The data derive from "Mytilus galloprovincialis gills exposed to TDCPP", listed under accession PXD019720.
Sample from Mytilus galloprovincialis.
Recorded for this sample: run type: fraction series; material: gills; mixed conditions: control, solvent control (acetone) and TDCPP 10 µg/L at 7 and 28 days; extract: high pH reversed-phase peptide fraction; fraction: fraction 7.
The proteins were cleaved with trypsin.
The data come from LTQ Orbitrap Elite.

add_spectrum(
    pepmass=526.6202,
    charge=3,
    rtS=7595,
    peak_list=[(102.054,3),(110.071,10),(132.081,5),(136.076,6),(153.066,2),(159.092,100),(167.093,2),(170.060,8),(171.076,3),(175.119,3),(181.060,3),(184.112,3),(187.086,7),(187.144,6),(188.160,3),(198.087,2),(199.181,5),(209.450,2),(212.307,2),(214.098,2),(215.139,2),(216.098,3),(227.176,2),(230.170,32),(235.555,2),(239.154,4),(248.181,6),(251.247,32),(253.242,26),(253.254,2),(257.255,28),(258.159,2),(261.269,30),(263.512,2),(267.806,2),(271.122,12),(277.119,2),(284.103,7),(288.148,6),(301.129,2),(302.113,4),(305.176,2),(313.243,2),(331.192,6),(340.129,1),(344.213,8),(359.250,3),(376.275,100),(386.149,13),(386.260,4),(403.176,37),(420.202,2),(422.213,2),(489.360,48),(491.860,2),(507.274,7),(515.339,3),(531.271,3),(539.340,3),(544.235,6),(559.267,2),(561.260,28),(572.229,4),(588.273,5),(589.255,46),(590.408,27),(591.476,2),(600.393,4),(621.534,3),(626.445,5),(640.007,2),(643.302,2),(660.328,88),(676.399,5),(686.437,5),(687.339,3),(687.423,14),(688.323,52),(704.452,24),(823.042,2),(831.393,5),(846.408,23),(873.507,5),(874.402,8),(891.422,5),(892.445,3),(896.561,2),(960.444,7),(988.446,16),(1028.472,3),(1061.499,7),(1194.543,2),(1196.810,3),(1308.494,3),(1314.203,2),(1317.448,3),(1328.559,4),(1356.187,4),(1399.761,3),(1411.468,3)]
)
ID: MRDWVWNTLK(+229.16)
Reliability: secure
Mods: a TMT 6/10/11-plex tag on K10
Elemental formula: C70[13C]4H113N18[15N]O17S
Calculated mass: 1576.8387 Da
Precursor error: +0.0 ppm
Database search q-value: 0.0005
Source protein: Citrate synthase (MGAL_10B048303, A0A8B6C153)
Precursor neutral mass: 1576.839 Da
Residues the ladder does not order: M1-R2
Fragment assignments:
| m/z | ion |
|---|---|
| 159.092 | immonium W |
| 187.144 | TL-CO internal |
| 198.087 | NT-H2O internal |
| 215.139 | TL internal |
| 216.098 | NT internal |
| 230.170 | cleaved tag |
| 271.122 | b2-NH3 |
| 288.148 | b2 |
| 301.129 | WN internal |
| 302.113 | DW internal |
| 344.213 | y4-NH3++ |
| 359.250 | y1-NH3 |
| 376.275 | y1 |
| 386.149 | b3-NH3 |
| 403.176 | b3 |
| 489.360 | y2 |
| 561.260 | a4 |
| 572.229 | b4-NH3 |
| 589.255 | b4 |
| 590.408 | y3 |
| 660.328 | a5 |
| 686.437 | y4-H2O |
| 687.423 | y4-NH3 |
| 688.323 | b5 |
| 704.452 | y4 |
| 846.408 | a6 |
| 873.507 | y5-NH3 |
| 874.402 | b6 |
| 960.444 | a7 |
| 988.446 | b7 |